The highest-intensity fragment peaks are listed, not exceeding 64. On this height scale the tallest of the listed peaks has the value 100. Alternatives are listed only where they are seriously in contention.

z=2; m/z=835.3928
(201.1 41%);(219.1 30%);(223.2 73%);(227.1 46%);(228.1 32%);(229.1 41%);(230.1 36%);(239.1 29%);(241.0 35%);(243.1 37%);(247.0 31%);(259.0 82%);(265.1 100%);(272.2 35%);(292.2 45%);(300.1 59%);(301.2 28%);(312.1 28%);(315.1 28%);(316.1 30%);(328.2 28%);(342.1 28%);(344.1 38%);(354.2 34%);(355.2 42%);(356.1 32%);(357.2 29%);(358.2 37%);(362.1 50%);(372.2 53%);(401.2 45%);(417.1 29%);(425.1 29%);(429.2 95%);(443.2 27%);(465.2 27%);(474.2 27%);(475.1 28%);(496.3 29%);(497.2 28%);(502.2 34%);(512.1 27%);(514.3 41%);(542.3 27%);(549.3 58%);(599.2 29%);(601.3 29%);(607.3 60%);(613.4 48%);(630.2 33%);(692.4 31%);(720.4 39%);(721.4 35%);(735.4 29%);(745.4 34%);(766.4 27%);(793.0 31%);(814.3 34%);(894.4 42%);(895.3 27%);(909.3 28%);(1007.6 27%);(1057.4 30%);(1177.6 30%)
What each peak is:
y2 +DM	265.1
y6	766.4
y7 +K	894.4
y8 +Y	1057.4
b3 +AVE	300.1
b4 +E	429.2
b5 +L	542.3
b6 +A	613.4
b10	1177.6
y4-18	475.1
a3	272.2
a5	514.3
y7 13C	895.3
Peptide: AVEELAYKWSVEDM (near certain, 98%)
Mods: none
Chemical formula: C75H112N16O25S
Calculated monoisotopic mass: 1668.7705 Da
Precursor mass error: +0.3 ppm
Matched intensity: 24%
Cleavages seen: 8 of 13
Measured neutral mass: 1668.771 Da
Residues whose order the peaks leave open: A1-E3, W9-S10, V11-E12, D13-M14

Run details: Organism(s): Homo sapiens. Sample details: strain: HEK293A; material: cells; genotype: co-transfected NTD-RRP1B and CTD-PP1g split TurboID; treatment: biotin labeling; time: 4 h biotin labeling; extract: streptavidin affinity purification, on-bead digestion. The digestion used trypsin. Peptides were fragmented with HCD and the spectra were recorded on LTQ Orbitrap. Expect fragment mass errors of up to 0.5 m/z.